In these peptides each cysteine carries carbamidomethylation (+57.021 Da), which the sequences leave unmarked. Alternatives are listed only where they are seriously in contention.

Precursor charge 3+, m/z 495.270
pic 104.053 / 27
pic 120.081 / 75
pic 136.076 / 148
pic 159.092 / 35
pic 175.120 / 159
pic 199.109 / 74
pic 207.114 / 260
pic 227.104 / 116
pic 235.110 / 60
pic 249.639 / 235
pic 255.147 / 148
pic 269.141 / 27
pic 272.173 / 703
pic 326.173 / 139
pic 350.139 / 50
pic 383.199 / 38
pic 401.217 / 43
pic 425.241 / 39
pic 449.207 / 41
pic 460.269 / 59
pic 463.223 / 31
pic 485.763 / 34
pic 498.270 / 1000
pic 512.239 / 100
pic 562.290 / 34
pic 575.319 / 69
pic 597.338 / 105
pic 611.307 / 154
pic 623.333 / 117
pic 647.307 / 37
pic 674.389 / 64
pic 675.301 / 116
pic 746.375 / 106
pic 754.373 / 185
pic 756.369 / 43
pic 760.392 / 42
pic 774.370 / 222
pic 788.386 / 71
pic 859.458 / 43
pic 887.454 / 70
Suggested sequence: VPEVGEYLVPEPR (fairly high, 90%)
Molecular formula: C68H106N16O21
Explained intensity: 75%
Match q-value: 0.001
Source protein: Complement factor H isoform X1 (CFH, A0A6P9ETT6)
Protein positions: 268-280
Observed mass: 1482.788 Da
Order not shown by the fragments: V1-E3, G5-E6
Peak assignments: immonium Y (136.076); y1 (175.120); internal PE-CO (199.109); internal PE (227.104); y4 2+ (249.639); y2-NH3 (255.147); y2 (272.173); b3 (326.173); internal GEY (350.139); y3 (401.217); b4 (425.241); internal VGEY (449.207); internal GEYL (463.223); y4 (498.270); internal PEVGE (512.239); y5 (597.338); b6 (611.307); internal PEVGEY (675.301); a7 (746.375); b7 (774.370); a8 (859.458); b8 (887.454)

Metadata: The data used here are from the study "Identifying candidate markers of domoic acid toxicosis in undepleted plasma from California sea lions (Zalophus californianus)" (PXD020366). Species: Zalophus californianus. Recorded for this sample: material: plasma, undepleted. Digestion enzyme: trypsin. Mass spectrometer: Orbitrap Fusion Lumos.